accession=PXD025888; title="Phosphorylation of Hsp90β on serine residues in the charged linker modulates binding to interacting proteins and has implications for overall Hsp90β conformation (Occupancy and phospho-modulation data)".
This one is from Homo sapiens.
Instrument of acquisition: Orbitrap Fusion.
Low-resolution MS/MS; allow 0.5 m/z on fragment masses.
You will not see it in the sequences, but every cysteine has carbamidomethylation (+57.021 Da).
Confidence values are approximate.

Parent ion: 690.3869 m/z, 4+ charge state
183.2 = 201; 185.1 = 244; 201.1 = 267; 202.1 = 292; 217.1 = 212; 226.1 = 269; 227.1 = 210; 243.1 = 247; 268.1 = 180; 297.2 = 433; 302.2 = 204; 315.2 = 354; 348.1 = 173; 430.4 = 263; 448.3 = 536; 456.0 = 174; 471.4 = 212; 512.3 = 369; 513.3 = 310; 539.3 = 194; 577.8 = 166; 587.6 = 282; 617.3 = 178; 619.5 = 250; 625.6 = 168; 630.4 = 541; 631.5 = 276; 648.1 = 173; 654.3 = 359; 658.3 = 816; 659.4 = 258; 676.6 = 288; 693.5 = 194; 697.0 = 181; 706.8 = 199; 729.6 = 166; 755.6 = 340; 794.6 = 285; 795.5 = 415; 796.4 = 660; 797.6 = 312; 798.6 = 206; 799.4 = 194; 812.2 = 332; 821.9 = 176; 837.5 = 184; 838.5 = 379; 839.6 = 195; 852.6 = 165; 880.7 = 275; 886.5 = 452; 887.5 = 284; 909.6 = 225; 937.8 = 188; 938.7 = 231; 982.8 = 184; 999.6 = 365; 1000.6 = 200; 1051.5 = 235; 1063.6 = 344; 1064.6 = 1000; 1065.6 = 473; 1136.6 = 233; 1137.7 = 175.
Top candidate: R[Label:13C(6)15N(4)]PPSPIK[Label:13C(6)15N(2)]FDLNEPLHLSFLQNAAK[Label:13C(6)15N(2)]
Confidence: almost certain
Close rivals: nothing close
Modified residues: a heavy SILAC label on R1, a heavy SILAC label on K7 and a heavy SILAC label on K24 | Cleavages seen: 14 of 23 | Source protein: Ubiquitin-like modifier-activating enzyme 6 (UBA6, A0AVT1) | Species: Homo sapiens
Explained peaks: 226.1 y2, 297.2 y3, 448.3 b4, 471.4 b8++, 539.3 y5, 587.6 b15+++, 654.3 b17+++, 658.3 b6, 659.4 b6 iso1, 706.8 b12++, 729.6 y13-H2O++, 755.6 b13++, 794.6 b7, 795.5 y14++, 799.4 y7, 812.2 b14++, 880.7 b15++, 886.5 y8, 887.5 y8 iso1, 909.6 y16++, 999.6 y9, 1000.6 y9 iso1, 1136.6 y10, 1137.7 y10 iso1